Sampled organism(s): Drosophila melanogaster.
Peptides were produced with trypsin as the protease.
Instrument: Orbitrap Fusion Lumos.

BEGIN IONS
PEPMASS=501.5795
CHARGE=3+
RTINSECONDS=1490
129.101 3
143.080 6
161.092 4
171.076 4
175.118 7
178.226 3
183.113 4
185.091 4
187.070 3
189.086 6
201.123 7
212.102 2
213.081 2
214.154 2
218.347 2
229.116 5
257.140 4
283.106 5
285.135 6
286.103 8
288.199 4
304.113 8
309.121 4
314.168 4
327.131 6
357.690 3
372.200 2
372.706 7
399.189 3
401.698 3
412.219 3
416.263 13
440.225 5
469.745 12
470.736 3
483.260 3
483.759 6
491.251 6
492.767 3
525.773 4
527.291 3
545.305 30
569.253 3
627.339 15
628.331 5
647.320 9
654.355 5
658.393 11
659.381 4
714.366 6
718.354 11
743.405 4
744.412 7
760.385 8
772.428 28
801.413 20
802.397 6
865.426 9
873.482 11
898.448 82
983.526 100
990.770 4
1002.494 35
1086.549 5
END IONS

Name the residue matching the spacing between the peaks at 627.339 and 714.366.
The gap equals 87.027 and corresponds to serine (S), which has a residue mass of 87.032.

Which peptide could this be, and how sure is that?
STDLSTPSSPAHFR, probability 99%

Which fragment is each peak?
161.092 → a2
171.076 → b2-18
175.118 → y1
189.086 → b2
286.103 → b3-18
304.113 → b3
314.168 → y5^2
357.690 → y6^2
399.189 → b4-18
491.251 → y9-18^2
627.339 → y5
714.366 → y6
801.413 → y7
898.448 → y8
1086.549 → y10

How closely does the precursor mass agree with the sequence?
By calculation the m/z is 501.5793, which means an error of +0.4 ppm.